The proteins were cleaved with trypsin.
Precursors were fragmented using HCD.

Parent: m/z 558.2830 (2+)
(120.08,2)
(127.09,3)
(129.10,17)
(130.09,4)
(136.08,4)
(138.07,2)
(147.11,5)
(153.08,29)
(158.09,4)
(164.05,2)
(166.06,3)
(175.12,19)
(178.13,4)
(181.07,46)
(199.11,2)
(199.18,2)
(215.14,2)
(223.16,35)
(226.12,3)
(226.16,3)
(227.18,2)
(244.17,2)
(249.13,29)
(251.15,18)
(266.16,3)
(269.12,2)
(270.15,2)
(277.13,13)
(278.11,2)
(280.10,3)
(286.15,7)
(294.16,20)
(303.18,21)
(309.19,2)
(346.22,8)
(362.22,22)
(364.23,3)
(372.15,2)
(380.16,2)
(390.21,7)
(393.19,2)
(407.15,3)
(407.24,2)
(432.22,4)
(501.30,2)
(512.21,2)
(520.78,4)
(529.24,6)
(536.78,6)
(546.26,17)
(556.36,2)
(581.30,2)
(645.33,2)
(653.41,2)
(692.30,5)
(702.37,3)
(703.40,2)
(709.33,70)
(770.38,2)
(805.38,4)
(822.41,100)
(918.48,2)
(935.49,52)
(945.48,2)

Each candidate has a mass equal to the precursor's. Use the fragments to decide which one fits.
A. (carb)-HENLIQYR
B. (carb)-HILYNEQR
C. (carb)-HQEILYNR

Pick B, (carb)-HILYNEQR.

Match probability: 0.99
Peak annotations:
  822.41 y(6)
  709.33 y(5)
  935.49 y(7)
  181.07 b(1)
  153.08 a(1)
  303.18 y(2)
  294.16 b(2)
  175.12 y(1)
  546.26 y(4)
  286.15 y(2)-NH3
  529.24 y(4)-NH3
  692.30 y(5)-NH3
  136.08 Imm-Y
  432.22 y(3)
  158.09 y(1)-NH3
  266.16 a(2)
  407.15 YNE internal
  199.18 IL-CO internal
  407.24 b(3)
  278.11 YN internal
  372.15 NEQ internal
  227.18 IL internal